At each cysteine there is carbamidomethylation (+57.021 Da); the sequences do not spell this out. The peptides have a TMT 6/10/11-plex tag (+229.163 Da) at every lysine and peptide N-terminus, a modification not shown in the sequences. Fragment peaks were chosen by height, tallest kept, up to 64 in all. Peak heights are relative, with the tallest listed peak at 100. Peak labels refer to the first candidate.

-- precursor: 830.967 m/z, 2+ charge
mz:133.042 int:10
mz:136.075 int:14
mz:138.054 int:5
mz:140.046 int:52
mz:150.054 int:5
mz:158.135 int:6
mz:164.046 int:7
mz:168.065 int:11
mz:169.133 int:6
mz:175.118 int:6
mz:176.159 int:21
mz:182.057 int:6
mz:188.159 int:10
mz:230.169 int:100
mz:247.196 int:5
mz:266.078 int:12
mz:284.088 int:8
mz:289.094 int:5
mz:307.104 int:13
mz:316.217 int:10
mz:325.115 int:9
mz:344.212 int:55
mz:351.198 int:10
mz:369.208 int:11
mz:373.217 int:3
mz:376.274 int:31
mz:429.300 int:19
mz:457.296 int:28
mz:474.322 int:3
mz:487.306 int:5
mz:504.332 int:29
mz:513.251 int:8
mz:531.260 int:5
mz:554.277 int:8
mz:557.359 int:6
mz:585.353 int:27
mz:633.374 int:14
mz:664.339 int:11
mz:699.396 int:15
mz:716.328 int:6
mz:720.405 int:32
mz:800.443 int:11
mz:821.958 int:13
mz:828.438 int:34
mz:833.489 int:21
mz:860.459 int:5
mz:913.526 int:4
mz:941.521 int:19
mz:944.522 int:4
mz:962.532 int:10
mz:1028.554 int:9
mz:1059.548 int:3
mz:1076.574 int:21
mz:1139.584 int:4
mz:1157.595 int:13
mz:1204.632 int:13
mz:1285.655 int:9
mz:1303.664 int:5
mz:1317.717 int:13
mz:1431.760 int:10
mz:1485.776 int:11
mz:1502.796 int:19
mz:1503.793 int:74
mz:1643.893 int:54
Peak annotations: [(230.169, "tag ion"), (344.212, "b(1)"), (828.438, "b(5)"), (720.405, "y(4)"), (376.274, "y(1)"), (504.332, "y(2)"), (457.296, "b(2)"), (585.353, "b(3)"), (1076.574, "y(7)"), (833.489, "y(5)"), (941.521, "b(6)"), (429.300, "a(2)"), (699.396, "b(4)"), (633.374, "y(3)"), (821.958, "precursor-H2O++"), (1204.632, "y(8)"), (1157.595, "b(8)"), (1317.717, "y(9)"), (800.443, "a(5)"), (316.217, "a(1)"), (962.532, "y(6)"), (1285.655, "b(9)"), (1028.554, "b(7)"), (557.359, "a(3)"), (487.306, "y(2)-NH3"), (913.526, "a(6)"), (1139.584, "b(8)-H2O"), (944.522, "y(6)-H2O"), (1059.548, "y(7)-NH3")]
Best hit: NLQNELSEQK (99%)
Mods: only the fixed ones
Chemical formula: C65[13C]8H123N17[15N]2O24
Monoisotopic mass: 1659.9197 Da
Share of listed intensity explained: 56%
Bonds covered: 9 of 9
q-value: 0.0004
Protein's organism: Nematostella vectensis
Neutral mass: 1659.919 Da
Residues whose order the peaks leave open: none

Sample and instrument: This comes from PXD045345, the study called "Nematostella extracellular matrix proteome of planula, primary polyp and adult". This sample is of Nematostella vectensis origin. Experimental condition: material: decellularized mesoglea (extracellular matrix). Enzyme: trypsin. Data were collected on Q Exactive.